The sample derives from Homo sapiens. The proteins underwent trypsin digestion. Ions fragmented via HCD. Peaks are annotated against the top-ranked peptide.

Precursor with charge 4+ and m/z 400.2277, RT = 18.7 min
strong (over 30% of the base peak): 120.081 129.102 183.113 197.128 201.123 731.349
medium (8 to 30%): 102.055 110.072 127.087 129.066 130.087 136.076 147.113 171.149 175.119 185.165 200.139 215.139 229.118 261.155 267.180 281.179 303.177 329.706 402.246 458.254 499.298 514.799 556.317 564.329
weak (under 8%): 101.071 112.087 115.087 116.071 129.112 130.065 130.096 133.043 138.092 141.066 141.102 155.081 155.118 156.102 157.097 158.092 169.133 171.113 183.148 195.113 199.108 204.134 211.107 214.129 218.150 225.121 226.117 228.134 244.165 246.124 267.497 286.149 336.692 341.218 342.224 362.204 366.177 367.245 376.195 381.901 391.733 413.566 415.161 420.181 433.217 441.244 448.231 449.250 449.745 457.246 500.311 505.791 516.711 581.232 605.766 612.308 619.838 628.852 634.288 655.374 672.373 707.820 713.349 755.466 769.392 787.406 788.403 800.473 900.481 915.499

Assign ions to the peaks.
a1 (102.055); immonium R-17 (112.087); y1-18 (129.102); immonium R (129.112); y1-17 (130.087); y1 (147.113); y2 (204.134); a2 (215.139); b2-18 (225.121); y3 (261.155); y8^3 (267.497); int. GRK (342.224); y4 (362.204); y8-18^2 (391.733); y5-18 (441.244); y9-18^2 (449.250); y9-17^2 (449.745); y9^2 (458.254); y10-18^2 (505.791); y10^2 (514.799); y11^2 (564.329); y12^2 (628.852); y8 (800.473); y9 (915.499)

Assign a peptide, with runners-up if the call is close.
{"EIVEVLDGRKPTGGK": "98%"}

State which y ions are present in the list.
y1, y2, y3, y4, y8, y9, y10, y11 and y12.

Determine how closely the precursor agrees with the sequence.
Theory gives m/z 400.2282; the error is then -1.1 ppm.

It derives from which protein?
Coiled-coil and C2 domain-containing protein 1B (CC2D1B, Q5T0F9), residues 813 to 827.